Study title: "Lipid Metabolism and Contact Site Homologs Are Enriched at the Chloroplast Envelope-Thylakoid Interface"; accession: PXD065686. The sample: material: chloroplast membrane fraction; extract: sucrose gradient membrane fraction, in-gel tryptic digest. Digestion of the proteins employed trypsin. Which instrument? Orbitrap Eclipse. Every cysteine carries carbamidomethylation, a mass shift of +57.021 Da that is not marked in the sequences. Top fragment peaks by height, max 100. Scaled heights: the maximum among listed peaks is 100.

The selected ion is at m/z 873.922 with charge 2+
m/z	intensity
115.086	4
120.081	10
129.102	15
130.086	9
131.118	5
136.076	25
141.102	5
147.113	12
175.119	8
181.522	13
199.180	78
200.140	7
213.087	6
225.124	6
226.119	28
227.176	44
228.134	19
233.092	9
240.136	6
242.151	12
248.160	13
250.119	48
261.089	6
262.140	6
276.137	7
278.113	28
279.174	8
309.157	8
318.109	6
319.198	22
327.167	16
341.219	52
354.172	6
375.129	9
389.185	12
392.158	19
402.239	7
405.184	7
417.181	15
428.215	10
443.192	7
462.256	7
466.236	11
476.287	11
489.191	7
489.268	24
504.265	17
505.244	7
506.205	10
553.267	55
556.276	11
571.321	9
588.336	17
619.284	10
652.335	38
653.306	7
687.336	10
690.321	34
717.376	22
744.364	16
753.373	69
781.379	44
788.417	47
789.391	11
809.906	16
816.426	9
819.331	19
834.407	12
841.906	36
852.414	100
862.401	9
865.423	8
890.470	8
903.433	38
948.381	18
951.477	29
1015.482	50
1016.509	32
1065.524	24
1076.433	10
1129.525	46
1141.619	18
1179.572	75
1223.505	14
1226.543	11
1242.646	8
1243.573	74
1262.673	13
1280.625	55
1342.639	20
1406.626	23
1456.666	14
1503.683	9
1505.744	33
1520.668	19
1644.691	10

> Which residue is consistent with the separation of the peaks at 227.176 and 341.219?
Taking the difference yields 114.043, in agreement with asparagine (N), residue mass 114.043.

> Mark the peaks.
147.113 → y1 +K
248.160 → y2 +T
319.198 → y3 +A
466.236 → y4 +M[+15.9949]
553.267 → y5 +S
652.335 → y6 +V
781.379 → y7 +E
852.414 → y8 +A
1015.482 → y9 +Y
1129.525 → y10 +N
1243.573 → y11 +N
1406.626 → y12 +Y
1520.668 → y13 +N
227.176 → b2 +LL
341.219 → b3 +N
129.102 → y1-H2O
130.086 → y1-NH3
402.239 → y4-CH4SO
489.268 → y5-CH4SO
588.336 → y6-CH4SO
717.376 → y7-CH4SO
788.417 → y8-CH4SO
834.407 → y8-H2O
951.477 → y9-CH4SO
1065.524 → y10-CH4SO
1179.572 → y11-CH4SO
1226.543 → y11-NH3
1342.639 → y12-CH4SO
1456.666 → y13-CH4SO
199.180 → a2
392.158 → int NYN
405.184 → int VSM[+15.9949]A
505.244 → int LNYN
136.076 → imm(Y)

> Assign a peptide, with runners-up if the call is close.
1. LLNYNNYAEVSM[+15.9949]ATK (confidence 99%)

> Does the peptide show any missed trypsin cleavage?
There are none.

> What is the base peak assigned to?
The peak at m/z 852.414 is assigned to y8, which represents the last 8 residues (AEVSMATK), charge 1+.

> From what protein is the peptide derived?
oligopeptidase A (KIW84_023900, A0A9D5BCB2, Pisum sativum), residues 367 to 381.